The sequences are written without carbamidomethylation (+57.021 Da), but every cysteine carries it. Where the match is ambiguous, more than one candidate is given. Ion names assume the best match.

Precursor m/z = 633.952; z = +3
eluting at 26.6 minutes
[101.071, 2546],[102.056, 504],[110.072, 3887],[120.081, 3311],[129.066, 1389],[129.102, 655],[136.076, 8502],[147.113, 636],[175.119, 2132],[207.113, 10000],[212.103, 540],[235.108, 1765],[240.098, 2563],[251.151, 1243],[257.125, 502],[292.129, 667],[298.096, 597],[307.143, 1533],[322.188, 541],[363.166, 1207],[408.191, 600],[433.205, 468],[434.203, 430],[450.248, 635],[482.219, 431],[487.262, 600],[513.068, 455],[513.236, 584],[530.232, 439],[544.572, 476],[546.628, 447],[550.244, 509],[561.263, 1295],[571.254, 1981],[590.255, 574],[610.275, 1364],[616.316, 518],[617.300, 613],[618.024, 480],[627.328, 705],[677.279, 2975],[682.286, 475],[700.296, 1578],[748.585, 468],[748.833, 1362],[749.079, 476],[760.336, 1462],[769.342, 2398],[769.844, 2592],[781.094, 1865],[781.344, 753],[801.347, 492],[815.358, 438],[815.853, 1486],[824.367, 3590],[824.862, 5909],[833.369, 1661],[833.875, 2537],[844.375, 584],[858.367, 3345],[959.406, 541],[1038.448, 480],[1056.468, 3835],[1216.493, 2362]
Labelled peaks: 147.113: y1+, 307.143: y2+, 408.191: y3+, 571.254: y4+, 700.296: y5+, 801.347: y6+, 858.367: y7+, 959.406: y8+, 1056.468: y9+, 1216.493: y10+, 677.279: y11++, 769.342: y13++, 833.369: y14++, 610.275: y15+++, 235.108: b2+, 363.166: b3+, 434.203: b4+, 844.375: b7+, 129.102: y1-H2O+, 682.286: y5-H2O+, 1038.448: y9-H2O+, 760.336: y13-H2O++, 824.367: y14-H2O++, 824.862: y14-NH3++, 207.113: a2+, 251.151: internal LH, 292.129: internal YQ, 298.096: internal HC, 322.188: internal ALH, 450.248: internal QALH, 482.219: internal ALHC, 101.071: imm. Q, 102.056: imm. E, 110.072: imm. H, 136.076: imm. Y, 769.844: y13++ 13C, 833.875: y14++ 13C
Candidates, best first:
- AYQALHCPTGTEYTCK (99%)
Monoisotopic mass: 1898.8291 Da | Source protein: Tribbles homolog 3 (TRIB3, Q96RU7) | Observed mass: 1898.834 Da | Residues whose order the peaks leave open: none

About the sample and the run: The sample material stems from Homo sapiens. The sample: strain: U2OS; material: cells; method: Q Exactive HF; fraction: F3. Proteins were proteolysed with trypsin. Note that fragmentation was by HCD.